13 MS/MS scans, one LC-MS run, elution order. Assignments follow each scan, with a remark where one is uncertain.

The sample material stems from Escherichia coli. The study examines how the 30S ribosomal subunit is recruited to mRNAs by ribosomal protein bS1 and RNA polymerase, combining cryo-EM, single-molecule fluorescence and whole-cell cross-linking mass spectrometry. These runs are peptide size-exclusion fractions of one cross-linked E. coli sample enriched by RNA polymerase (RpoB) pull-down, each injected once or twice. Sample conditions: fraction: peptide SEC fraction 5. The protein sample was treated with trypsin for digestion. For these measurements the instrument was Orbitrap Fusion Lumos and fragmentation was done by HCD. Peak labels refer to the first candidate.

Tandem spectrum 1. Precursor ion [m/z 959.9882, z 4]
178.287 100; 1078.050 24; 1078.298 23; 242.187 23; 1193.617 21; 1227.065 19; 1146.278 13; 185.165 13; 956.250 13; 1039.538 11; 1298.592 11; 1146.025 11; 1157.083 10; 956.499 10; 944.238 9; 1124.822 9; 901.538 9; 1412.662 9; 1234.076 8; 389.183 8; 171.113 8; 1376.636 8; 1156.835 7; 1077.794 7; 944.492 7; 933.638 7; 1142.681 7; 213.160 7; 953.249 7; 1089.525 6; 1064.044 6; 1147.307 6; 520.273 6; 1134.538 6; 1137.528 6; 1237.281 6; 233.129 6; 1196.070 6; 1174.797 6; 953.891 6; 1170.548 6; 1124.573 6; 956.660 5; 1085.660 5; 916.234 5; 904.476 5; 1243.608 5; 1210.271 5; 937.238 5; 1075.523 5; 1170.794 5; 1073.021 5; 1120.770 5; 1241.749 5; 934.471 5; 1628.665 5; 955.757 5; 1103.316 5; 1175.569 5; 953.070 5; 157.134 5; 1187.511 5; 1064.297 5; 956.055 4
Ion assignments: none made
Best hit: none found

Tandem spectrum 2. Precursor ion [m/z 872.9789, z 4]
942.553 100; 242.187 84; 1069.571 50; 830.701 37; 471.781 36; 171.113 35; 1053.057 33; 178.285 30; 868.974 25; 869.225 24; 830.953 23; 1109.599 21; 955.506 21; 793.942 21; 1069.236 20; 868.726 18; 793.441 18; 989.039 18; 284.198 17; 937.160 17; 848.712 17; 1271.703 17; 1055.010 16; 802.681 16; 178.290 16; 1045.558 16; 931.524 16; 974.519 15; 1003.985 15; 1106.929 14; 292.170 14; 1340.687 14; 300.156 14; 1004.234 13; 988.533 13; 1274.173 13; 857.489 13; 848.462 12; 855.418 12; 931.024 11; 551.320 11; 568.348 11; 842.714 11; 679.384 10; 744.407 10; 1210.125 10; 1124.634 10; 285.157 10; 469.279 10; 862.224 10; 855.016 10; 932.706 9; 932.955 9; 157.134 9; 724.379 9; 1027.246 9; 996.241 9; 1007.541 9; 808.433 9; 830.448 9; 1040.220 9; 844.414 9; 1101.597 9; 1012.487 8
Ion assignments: none made
Best hit: unassigned

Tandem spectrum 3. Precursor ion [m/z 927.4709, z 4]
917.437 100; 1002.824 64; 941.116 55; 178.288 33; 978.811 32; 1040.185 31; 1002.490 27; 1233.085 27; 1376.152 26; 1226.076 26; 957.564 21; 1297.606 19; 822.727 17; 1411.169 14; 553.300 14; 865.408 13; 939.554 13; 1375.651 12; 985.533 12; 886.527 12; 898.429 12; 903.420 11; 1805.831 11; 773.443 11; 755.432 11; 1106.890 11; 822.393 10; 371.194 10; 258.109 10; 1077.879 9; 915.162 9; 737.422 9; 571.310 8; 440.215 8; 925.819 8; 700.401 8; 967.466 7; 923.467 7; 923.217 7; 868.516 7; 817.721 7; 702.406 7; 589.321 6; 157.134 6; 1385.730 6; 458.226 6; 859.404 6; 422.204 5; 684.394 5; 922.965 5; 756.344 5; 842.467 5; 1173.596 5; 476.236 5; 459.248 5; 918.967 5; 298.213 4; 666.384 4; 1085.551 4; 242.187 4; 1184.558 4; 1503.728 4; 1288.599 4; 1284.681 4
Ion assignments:
459.248,y3 +HFR
842.467,y7
1085.551,y9 +NE
1805.831,y15
903.420,y15(2+)
967.466,y16(2+) +K
1184.558,y19(2+) +YQE[+14.0157]
1233.085,y20(2+) +P
822.393,y20(3+)
1297.606,y21(2+) +E
865.408,y21(3+)
898.429,y22(3+) +V
1375.651,y23(2+) +G
917.437,y23(3+)
1411.169,y24(2+) +A
941.116,y24(3+)
978.811,y25(3+) +I
1002.490,y26(3+) +A
1040.185,y27(3+) +L
1077.879,y28(3+) +I
1106.890,y29(3+) +S
1173.596,y31(3+) +SL
476.236,b5
589.321,b6 +I
702.406,b7 +L
773.443,b8 +A
886.527,b9 +I
957.564,b10 +A
1288.599,y21-H2O(2+)
258.109,b3-H2O
371.194,b4-H2O
458.226,b5-H2O
571.310,b6-H2O
684.394,b7-H2O
755.432,b8-H2O
868.516,b9-H2O
939.554,b10-H2O
922.965,parent-H2O(4+)
923.217,parent-NH3(4+)
298.213,internal ILA
822.727,y20(3+)+i
923.467,parent-NH3(4+)+i
1002.824,y26(3+)+i
1376.152,y23(2+)+i
Best hit: TSSLSILAIAGVEPYQE[+14.0157]KPGEE[+14.0157]YMNEAQLAHFR (30%); alternatively TSSLSILAIAGVEPYQE[+14.0157]KPGE[+14.0157]EYMNEAQLAHFR (30%); alternatively TSSLSILAIAGVEPYQE[+14.0157]KPGEEYMNE[+14.0157]AQLAHFR (15%); alternatively another sequence or form (25%)
The doubt is over which residue is modified.

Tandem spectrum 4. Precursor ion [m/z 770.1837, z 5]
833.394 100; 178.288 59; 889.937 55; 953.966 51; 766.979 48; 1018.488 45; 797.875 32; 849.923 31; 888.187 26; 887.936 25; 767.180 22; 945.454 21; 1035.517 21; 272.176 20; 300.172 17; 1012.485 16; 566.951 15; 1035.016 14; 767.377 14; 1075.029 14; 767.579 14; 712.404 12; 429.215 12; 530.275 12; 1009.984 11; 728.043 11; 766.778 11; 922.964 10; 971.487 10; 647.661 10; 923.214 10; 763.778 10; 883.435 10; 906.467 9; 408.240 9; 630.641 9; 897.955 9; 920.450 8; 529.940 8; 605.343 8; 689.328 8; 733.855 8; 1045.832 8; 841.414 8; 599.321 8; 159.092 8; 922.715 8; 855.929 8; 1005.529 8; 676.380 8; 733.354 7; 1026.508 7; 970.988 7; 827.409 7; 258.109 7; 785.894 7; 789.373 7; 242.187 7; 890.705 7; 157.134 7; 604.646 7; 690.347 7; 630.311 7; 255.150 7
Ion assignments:
689.328,y5
530.275,y8(2+) +ELK
733.354,y11(2+) +QYD
797.875,y12(2+) +E
833.394,y13(2+) +A
889.937,y14(2+) +L
953.966,y15(2+) +Q
1018.488,y16(2+) +E
1075.029,y17(2+) +L
1045.832,y25(3+)
300.172,b2 +WL
429.215,b3 +E
599.321,b5 +LG
712.404,b6 +L
785.894,b13(2+)
849.923,b14(2+) +Q
906.467,b15(2+) +L
970.988,b16(2+) +E
1035.016,b17(2+) +Q
945.454,y15-NH3(2+)
841.414,b14-NH3(2+)
897.955,b15-NH3(2+)
1026.508,b17-NH3(2+)
272.176,a2
766.778,parent-NH3(5+)
242.187,internal LK
258.109,internal EQ
159.092,imm(W)
733.855,y11(2+)+i
971.487,b16(2+)+i
1035.517,b17(2+)+i
Best hit: WLELGLTDE[+14.0157]EKQNQLEQLAEQYDELKHEFEK (15%); alternatively WLELGLTDEE[+14.0157]KQNQLEQLAEQYDELKHEFEK (15%); alternatively WLELGLTD[+14.0157]EEKQNQLEQLAEQYDELKHEFEK (5%); alternatively another sequence or form (65%)
The doubt is over which residue is modified.

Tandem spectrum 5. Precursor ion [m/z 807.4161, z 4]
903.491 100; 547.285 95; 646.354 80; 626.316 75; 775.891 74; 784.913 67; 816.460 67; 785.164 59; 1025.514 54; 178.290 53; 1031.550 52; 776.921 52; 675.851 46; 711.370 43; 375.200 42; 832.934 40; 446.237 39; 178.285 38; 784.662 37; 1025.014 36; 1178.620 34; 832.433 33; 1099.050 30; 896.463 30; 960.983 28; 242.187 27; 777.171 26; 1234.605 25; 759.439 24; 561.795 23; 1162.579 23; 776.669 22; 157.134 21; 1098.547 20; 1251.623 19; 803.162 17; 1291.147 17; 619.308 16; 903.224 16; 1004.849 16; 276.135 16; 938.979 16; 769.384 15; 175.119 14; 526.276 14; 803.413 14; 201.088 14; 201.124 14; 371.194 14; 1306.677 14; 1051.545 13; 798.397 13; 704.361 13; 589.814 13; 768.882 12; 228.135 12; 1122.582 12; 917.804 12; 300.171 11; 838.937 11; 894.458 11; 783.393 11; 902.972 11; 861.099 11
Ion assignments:
175.119,y1 +R
375.200,y3 +GE[+14.0157]
446.237,y4 +A
547.285,y5 +T
646.354,y6 +V
759.439,y7 +L
816.460,y8 +G
903.491,y9 +S
1031.550,y10 +Q
1178.620,y11 +F
589.814,y11(2+)
1306.677,y12 +Q
838.937,y15(2+) +IQE
938.979,y17(2+) +AE
1051.545,b9
526.276,b9(2+)
1122.582,b10 +A
561.795,b10(2+)
1251.623,b11 +E
626.316,b11(2+)
675.851,b12(2+) +V
711.370,b13(2+) +A
775.891,b14(2+) +E
832.433,b15(2+) +I
896.463,b16(2+) +Q
960.983,b17(2+) +E
1025.014,b18(2+) +Q
1098.547,b19(2+) +F
1162.579,b20(2+) +Q
1234.605,b22(2+) +SG
1291.147,b23(2+) +L
861.099,b23(3+)
300.171,y2-H2O
894.458,y16-H2O(2+)
803.162,parent-NH3(4+)
201.088,internal EA
201.124,internal IS
276.135,internal QF
371.194,internal EIQ
803.413,parent-NH3(4+)+i
832.934,b15(2+)+i
1025.514,b18(2+)+i
1099.050,b19(2+)+i
Best hit: KHE[+14.0157]IISEAEAEVAEIQEQFQSGLVTAGE[+14.0157]R (25%); alternatively KHEIISE[+14.0157]AEAEVAEIQEQFQSGLVTAGE[+14.0157]R (25%); alternatively KHEIISEAE[+14.0157]AEVAEIQEQFQSGLVTAGE[+14.0157]R (25%); alternatively K[+14.0157]HEIISEAEAEVAEIQEQFQSGLVTAGE[+14.0157]R (5%)
The doubt is over which residue is modified.

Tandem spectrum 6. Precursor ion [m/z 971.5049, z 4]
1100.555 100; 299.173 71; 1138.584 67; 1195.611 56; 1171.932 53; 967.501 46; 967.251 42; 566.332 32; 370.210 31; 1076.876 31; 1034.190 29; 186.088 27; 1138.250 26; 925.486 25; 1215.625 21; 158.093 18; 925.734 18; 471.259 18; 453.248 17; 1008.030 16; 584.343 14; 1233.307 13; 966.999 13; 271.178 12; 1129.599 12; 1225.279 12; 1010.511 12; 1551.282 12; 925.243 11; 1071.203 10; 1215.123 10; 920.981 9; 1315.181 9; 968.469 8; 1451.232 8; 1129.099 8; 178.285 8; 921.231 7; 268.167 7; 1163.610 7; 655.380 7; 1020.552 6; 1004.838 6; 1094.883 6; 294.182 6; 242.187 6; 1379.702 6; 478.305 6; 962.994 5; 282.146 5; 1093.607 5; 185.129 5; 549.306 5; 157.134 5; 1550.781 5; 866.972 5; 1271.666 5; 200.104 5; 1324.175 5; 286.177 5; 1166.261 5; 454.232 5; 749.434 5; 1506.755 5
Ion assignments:
294.182,y2 +FK
478.305,y4 +LA
749.434,y6 +RD
1020.552,y9 +GVD
1163.610,y10 +E[+14.0157]
1008.030,y18(2+)
1129.099,y20(2+) +NK
1215.123,y22(2+) +GD
1271.666,y23(2+) +L
1315.181,y24(2+) +S
1379.702,y25(2+) +E
1451.232,y26(2+) +E[+14.0157]
1010.511,y27(3+) +Q
1550.781,y28(2+) +A
1034.190,y28(3+)
1076.876,y29(3+) +Q
1100.555,y30(3+) +A
1138.250,y31(3+) +I
1171.932,y32(3+) +T
1195.611,y33(3+) +A
1233.307,y34(3+) +L
186.088,b2 +NA
299.173,b3 +L
370.210,b4 +A
471.259,b5 +T
584.343,b6 +I
655.380,b7 +A
1506.755,y27-NH3(2+)
282.146,b3-NH3
453.248,b5-H2O
454.232,b5-NH3
566.332,b6-H2O
158.093,a2
271.178,a3
966.999,parent-H2O(4+)
967.251,parent-NH3(4+)
157.134,internal AL-CO
185.129,internal AL
200.104,internal AQ
268.167,internal LAT-H2O
286.177,internal LAT
967.501,parent-NH3(4+)+i
1129.599,y20(2+)+i
1138.584,y31(3+)+i
1215.625,y22(2+)+i
1551.282,y28(2+)+i
Best hit: NALATIAQAQE[+14.0157]ESLGDNKPADDLLNLE[+14.0157]GVDRDLAFK (70%); alternatively NALATIAQAQEE[+14.0157]SLGDNKPADDLLNLE[+14.0157]GVDRDLAFK (15%); alternatively another sequence or form (15%)
The doubt is over which residue is modified.

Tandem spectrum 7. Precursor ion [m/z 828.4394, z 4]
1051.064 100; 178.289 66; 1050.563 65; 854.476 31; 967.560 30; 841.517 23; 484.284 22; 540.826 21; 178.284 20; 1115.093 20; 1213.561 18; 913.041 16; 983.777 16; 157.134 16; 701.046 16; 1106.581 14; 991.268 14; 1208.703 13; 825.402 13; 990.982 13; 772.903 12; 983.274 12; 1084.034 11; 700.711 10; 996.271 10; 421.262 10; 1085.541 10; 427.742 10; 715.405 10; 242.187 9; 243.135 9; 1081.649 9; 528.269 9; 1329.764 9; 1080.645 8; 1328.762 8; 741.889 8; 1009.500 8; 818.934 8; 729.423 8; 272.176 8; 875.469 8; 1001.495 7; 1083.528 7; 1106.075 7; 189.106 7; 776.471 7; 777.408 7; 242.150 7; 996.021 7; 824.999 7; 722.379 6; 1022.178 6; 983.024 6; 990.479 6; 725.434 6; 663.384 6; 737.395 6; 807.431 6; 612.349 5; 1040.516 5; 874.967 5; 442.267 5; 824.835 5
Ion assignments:
841.517,y8
421.262,y8(2+)
722.379,y15(2+)
772.903,y16(2+) +T
528.269,b5
1009.500,b10
242.187,y2-H2O
612.349,y13-H2O(2+)
Best hit: GIEEVGPNNVPYIVATITSN[+0.9840]SAGGQPVSLANLK (45%); alternatively GIEEVGPNNVPYIVATITSNSAGGQ[+0.9840]PVSLANLK (10%); alternatively another sequence or form (45%)
The doubt is over which residue is modified.

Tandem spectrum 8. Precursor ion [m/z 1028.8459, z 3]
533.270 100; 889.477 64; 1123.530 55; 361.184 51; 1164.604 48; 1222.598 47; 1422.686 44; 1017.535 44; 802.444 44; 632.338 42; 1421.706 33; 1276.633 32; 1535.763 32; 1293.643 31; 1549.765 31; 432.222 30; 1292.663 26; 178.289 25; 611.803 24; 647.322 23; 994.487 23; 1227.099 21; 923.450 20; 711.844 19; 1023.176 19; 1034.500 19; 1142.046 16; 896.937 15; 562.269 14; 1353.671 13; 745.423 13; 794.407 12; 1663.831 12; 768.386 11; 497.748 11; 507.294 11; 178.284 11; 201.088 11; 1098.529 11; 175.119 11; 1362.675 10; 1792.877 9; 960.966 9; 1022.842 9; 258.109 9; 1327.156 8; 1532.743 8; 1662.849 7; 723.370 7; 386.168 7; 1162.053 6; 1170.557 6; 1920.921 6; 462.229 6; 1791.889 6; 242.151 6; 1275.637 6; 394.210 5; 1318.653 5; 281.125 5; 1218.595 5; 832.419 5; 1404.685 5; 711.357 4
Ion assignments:
175.119,y1 +R
361.184,y3 +GE
432.222,y4 +A
533.270,y5 +T
632.338,y6 +V
745.423,y7 +L
802.444,y8 +G
889.477,y9 +S
1017.535,y10 +Q
1164.604,y11 +F
1292.663,y12 +Q
1421.706,y13 +E
711.357,y13(2+)
1549.765,y14 +Q
1662.849,y15 +I
1791.889,y16 +E
281.125,b2 +HE[+14.0157]
394.210,b3 +I
507.294,b4 +I
723.370,b6 +SE
794.407,b7 +A
923.450,b8 +E
462.229,b8(2+)
994.487,b9 +A
497.748,b9(2+)
1123.530,b10 +E
562.269,b10(2+)
1222.598,b11 +V
611.803,b11(2+)
1293.643,b12 +A
647.322,b12(2+)
1422.686,b13 +E
711.844,b13(2+)
1535.763,b14 +I
768.386,b14(2+)
1663.831,b15 +Q
832.419,b15(2+)
1792.877,b16 +E
896.937,b16(2+)
1920.921,b17 +Q
960.966,b17(2+)
1034.500,b18(2+) +F
1098.529,b19(2+) +Q
1142.046,b20(2+) +S
1170.557,b21(2+) +G
1227.099,b22(2+) +L
1276.633,b23(2+) +V
1327.156,b24(2+) +T
1362.675,b25(2+) +A
1532.743,y14-NH3
1275.637,b12-H2O
1162.053,b21-NH3(2+)
1218.595,b22-NH3(2+)
1318.653,b24-NH3(2+)
1353.671,b25-H2O(2+)
1022.842,parent-H2O(3+)
1023.176,parent-NH3(3+)
201.088,internal EA
242.151,internal IQ
258.109,internal QE
386.168,internal QEQ
Best hit: HE[+14.0157]IISEAEAEVAEIQEQFQSGLVTAGER (90%)
Calculated monoisotopic mass: 3083.5047 Da
Matched intensity: 97%

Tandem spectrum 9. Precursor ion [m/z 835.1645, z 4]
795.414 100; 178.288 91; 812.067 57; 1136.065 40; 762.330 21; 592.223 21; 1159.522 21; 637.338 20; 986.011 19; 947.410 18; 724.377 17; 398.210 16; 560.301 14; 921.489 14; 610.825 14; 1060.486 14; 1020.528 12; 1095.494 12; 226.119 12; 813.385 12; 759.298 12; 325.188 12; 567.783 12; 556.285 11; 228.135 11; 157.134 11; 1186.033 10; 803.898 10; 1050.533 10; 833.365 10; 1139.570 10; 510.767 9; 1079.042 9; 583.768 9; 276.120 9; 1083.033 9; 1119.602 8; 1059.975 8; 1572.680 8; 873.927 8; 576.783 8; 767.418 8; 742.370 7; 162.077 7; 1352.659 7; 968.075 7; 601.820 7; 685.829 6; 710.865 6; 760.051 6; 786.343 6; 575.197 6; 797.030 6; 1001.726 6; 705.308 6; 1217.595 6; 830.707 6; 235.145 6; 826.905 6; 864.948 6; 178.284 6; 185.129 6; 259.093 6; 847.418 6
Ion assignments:
162.077,y1 +E[+14.0157]
276.120,y2 +N
592.223,y6
705.308,y7 +L
762.330,y8 +G
833.365,y9 +A
947.410,y10 +N
1060.486,y11 +L
556.285,b6
724.377,b8 +PA
795.414,b9 +A
398.210,b9(2+)
1020.528,b11 +PQ
510.767,b11(2+)
1119.602,b12 +V
560.301,b12(2+)
610.825,b13(2+) +T
710.865,b15(2+) +AE
803.898,b17(2+) +DA
847.418,b18(2+) +S
1083.033,b23(2+)
1139.570,b24(2+) +L
259.093,y2-NH3
575.197,y6-NH3
601.820,b13-H2O(2+)
637.338,b14-H2O(2+)
873.927,b19-H2O(2+)
767.418,a9
157.134,internal LA-CO
185.129,internal LA
226.119,internal PQ
228.135,internal QV
325.188,internal PQV
Best hit: RAAGEAPAAPQVTAEDASASLAELLNAGLGGSDNE[+14.0157] (90%)
Calculated monoisotopic mass: 3336.6070 Da
Matched intensity: 51%

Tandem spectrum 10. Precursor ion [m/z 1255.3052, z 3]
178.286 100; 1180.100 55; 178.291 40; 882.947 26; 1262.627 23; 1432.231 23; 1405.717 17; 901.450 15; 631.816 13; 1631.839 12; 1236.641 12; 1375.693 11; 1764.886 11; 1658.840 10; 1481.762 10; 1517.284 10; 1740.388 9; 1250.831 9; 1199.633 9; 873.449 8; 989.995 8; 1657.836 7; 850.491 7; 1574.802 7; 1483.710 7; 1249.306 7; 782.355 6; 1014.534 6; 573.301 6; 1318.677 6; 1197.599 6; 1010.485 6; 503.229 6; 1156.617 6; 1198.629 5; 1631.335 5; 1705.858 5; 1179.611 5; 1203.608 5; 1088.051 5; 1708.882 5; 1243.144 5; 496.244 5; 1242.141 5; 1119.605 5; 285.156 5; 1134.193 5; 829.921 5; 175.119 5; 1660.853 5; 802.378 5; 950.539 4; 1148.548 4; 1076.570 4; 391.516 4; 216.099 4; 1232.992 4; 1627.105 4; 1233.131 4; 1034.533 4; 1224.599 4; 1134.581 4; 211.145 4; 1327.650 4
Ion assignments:
175.119,y1 +R
573.301,y5
873.449,y8 +GKD
1483.710,y14
1764.886,y17 +PAI
882.947,y17(2+)
989.995,y19(2+) +DV
1088.051,y21(2+) +PV
1180.100,y23(2+) +PS
1236.641,y24(2+) +L
1375.693,y26(2+) +DY
1432.231,y27(2+) +I
1481.762,y28(2+) +V
1517.284,y29(2+) +A
1574.802,y30(2+) +D
1631.335,y31(2+) +L
1740.388,y33(2+) +AM[+15.9949]
285.156,b3 +GVQ
503.229,b5 +AM[+15.9949]
802.378,b8 +LDA
901.450,b9 +V
1014.534,b10 +I
1405.717,b13 +DYL
950.539,b10-CH4SO
1249.306,parent-H2O(3+)
211.145,internal LP
496.244,internal PSPVD
1631.839,y31(2+)+i
Best hit: GVQAM[+15.9949]LDAVIDYLPSPVDVPAIN[-17.0265]GILDDGKDTPAER (35%); alternatively another sequence or form (65%)

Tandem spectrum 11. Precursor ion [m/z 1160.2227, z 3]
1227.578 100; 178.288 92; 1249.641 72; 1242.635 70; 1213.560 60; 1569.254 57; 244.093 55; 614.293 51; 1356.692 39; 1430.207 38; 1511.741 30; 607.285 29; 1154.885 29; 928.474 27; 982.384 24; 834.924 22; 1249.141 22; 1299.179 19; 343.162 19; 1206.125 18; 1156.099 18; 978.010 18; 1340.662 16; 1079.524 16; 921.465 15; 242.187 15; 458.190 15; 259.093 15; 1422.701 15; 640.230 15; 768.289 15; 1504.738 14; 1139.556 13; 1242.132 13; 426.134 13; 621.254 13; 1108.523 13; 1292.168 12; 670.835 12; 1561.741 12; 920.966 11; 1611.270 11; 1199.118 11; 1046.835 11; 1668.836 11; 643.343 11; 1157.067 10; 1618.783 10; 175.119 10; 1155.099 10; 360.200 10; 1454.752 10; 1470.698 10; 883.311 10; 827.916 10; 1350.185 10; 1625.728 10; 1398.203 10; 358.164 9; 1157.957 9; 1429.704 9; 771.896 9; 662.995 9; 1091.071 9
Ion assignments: none made
Best hit: no confident match

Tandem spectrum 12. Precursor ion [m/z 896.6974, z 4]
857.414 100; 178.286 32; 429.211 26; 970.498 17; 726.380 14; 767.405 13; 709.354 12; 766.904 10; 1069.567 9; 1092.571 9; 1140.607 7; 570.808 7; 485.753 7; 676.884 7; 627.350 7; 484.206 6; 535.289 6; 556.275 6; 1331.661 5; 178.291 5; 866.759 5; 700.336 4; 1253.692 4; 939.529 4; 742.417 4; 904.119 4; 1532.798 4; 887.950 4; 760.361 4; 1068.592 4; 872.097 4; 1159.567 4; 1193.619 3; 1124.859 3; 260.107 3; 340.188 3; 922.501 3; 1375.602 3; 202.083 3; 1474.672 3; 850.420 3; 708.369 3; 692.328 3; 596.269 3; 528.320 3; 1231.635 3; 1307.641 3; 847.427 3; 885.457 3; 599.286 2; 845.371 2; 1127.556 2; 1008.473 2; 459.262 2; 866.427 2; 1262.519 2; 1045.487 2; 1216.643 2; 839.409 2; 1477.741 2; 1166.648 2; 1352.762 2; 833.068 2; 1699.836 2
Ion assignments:
760.361,y7
857.414,y8 +P
429.211,y8(2+)
970.498,y9 +I
485.753,y9(2+)
535.289,y10(2+) +V
1216.643,y11 +F
1331.661,y12 +D
1699.836,y16
850.420,y16(2+)
1008.473,y19(2+) +NSD
556.275,b5
726.380,b7 +GI
922.501,b9 +PV
1069.567,b10 +F
1140.607,b11 +A
1253.692,b12 +I
1352.762,b13 +V
839.409,y8-H2O
1477.741,y28-NH3(2+)
596.269,b6-NH3
708.369,b7-H2O
709.354,b7-NH3
202.083,internal NS
484.206,internal PDGVD
528.320,internal PVFAI
Best hit: E[+14.0157]ANNLGIPVFAIVDTNSDPDGVDFVIPGNDDAIR (35%); alternatively another sequence or form (65%)

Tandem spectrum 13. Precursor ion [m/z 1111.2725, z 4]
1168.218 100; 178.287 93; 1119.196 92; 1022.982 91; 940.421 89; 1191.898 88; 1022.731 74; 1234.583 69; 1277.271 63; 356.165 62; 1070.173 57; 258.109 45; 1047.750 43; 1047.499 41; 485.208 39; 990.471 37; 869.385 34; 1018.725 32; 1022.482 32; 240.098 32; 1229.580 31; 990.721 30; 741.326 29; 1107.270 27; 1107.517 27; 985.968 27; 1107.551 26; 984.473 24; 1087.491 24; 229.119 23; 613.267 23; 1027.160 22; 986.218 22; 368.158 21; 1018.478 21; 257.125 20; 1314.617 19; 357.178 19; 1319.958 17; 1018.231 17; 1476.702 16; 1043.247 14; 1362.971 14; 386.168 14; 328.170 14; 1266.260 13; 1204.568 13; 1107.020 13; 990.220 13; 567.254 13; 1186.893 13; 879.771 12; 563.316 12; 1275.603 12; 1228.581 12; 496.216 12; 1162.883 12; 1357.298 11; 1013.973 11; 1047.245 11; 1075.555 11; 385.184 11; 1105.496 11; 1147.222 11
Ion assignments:
563.316,y5
1105.496,y9
1204.568,y10 +V
1275.603,y11 +A
1107.551,y20(2+)
984.473,y26(3+)
1027.160,y27(3+) +Q
1070.173,y28(3+) +E
1119.196,y29(3+) +F
1168.218,y30(3+) +F
1191.898,y31(3+) +A
1234.583,y32(3+) +Q
1277.271,y33(3+) +Q
1319.958,y34(3+) +Q
1362.971,y35(3+) +E
1022.482,y35(4+)
1047.245,y36(4+) +V
356.165,b3 +C[+39.9949]IV
485.208,b4 +E
613.267,b5 +Q
741.326,b6 +Q
869.385,b7 +Q
940.421,b8 +A
1087.491,b9 +F
1075.555,y20-CH4SO(2+)
328.170,a3
1107.020,parent-NH3(4+)
229.119,internal VE
240.098,internal EQ-H2O
257.125,internal QQ
258.109,internal EQ
357.178,internal VEQ
368.158,internal EQQ-H2O
385.184,internal QQQ
386.168,internal EQQ
1022.731,y35(4+)+i
1022.982,y35(4+)+2i
1047.499,y36(4+)+i
1047.750,y36(4+)+2i
1107.270,parent-NH3(4+)+i
1107.517,parent-NH3(4+)+2i
Best hit: C[+39.9949]IVEQQQAFFEQGEEYMKPMVLADIAQAVEM[+15.9949]HESTISR (35%); alternatively another sequence or form (65%)